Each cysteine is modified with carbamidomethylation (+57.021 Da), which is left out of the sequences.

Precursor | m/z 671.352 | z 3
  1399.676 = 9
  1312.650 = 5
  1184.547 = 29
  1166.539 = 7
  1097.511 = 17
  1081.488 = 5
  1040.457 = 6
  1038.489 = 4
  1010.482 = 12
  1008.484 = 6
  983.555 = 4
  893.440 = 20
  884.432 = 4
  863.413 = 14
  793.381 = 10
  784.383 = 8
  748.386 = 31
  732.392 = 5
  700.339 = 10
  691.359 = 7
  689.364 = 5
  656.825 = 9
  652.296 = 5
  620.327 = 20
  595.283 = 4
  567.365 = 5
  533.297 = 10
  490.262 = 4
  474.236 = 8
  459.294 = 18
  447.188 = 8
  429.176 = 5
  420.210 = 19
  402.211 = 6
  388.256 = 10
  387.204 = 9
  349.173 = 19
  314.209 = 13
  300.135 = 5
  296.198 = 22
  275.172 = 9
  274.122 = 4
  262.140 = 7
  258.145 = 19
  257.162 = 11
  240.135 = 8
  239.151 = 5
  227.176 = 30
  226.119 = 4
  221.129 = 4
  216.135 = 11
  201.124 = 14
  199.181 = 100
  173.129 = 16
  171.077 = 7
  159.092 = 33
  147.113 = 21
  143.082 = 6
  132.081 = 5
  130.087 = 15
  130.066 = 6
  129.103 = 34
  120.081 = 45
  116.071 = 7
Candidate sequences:
1. IISLWSKSSFDGASLASDK (confidence 99%)
Mods: none
Monoisotopic mass: 2011.0262 Da
Explained intensity: 79%
Backbone bonds with an ion: 17 of 18
Protein: GRAM domain-containing protein 2B (GRAMD2B, Q96HH9)
Measured neutral mass: 2011.034 Da
Residues whose order the peaks leave open: none
Matched peaks: y1+ at 147.113, y2+ at 262.140, y3+ at 349.173, y4+ at 420.210, y5+ at 533.297, y6+ at 620.327, y7+ at 691.359, y8+ at 748.386, y9+ at 863.413, y10+ at 1010.482, y11+ at 1097.511, y12+ at 1184.547, y13+ at 1312.650, y13++ at 656.825, y14+ at 1399.676, y14++ at 700.339, y15++ at 793.381, y17++ at 893.440, b2+ at 227.176, b3+ at 314.209, y1-H2O+ at 129.103, y1-NH3+ at 130.087, y5-H2O++ at 258.145, y12-H2O+ at 1166.539, y15-H2O++ at 784.383, y17-H2O++ at 884.432, b3-H2O+ at 296.198, a2+ at 199.181, int IS-CO at 173.129, int IS at 201.124, int SK at 216.135, int WS at 274.122, int SLW at 387.204, int SLWS at 474.236, imm F at 120.081, imm W at 159.092

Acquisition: The biological source of the sample is Homo sapiens. The peptides come from proteins digested with trypsin. Method used for fragmentation: HCD.